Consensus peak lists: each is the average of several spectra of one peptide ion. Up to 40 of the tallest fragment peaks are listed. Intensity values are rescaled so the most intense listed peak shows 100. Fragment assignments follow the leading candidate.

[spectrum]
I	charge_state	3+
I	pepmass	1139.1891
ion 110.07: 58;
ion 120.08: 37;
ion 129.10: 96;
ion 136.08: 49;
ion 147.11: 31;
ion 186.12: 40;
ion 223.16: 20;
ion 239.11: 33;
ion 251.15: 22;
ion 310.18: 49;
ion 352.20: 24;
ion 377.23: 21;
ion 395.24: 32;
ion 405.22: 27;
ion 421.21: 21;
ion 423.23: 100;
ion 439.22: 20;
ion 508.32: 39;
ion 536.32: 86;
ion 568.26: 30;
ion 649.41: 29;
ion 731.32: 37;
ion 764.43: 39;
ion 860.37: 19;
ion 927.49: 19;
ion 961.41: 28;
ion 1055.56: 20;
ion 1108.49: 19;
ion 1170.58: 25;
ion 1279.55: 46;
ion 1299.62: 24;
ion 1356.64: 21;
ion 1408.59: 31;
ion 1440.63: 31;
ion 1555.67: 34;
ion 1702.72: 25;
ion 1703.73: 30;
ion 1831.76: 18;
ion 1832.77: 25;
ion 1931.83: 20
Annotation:
147.11 y_1 +K
310.18 y_2 +Y
439.22 y_3 +E
568.26 y_4 +E
731.32 y_5 +Y
860.37 y_6 +E
961.41 y_7 +T
1108.49 y_8 +F
1703.73 y_13
1832.77 y_14 +E
1931.83 y_15 +V
1440.63 y_23 2+
423.23 b_4
536.32 b_5 +I
649.41 b_6 +L
764.43 b_7 +D
927.49 b_8 +Y
1055.56 b_9 +Q
1170.58 b_10 +D
1299.62 b_11 +E
1356.64 b_12 +G
129.10 y_1-H2O
421.21 y_3-H2O
405.22 b_4-H2O
395.24 a_4
508.32 a_5
186.12 int. GK
223.16 int. HI-CO
239.11 int. TH
251.15 int. HI
352.20 int. THI
110.07 imm(H)
120.08 imm(F)
136.08 imm(Y)
Proposed peptides: {"IATHILDYQDEGKVEFFEGN(deam)FTEYEEYK": "confident, 99%"}
Formula: C157H219N33O53
Calculated monoisotopic mass: 3414.5456 Da
Explained intensity: 87%
Bond coverage: 20 of 27
Protein: Energy-dependent translational throttle protein EttA (ettA, P0A9W3)
Residues: 507-534
Taxon: Escherichia coli

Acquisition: Organism(s): Escherichia coli. Fragmentation = HCD.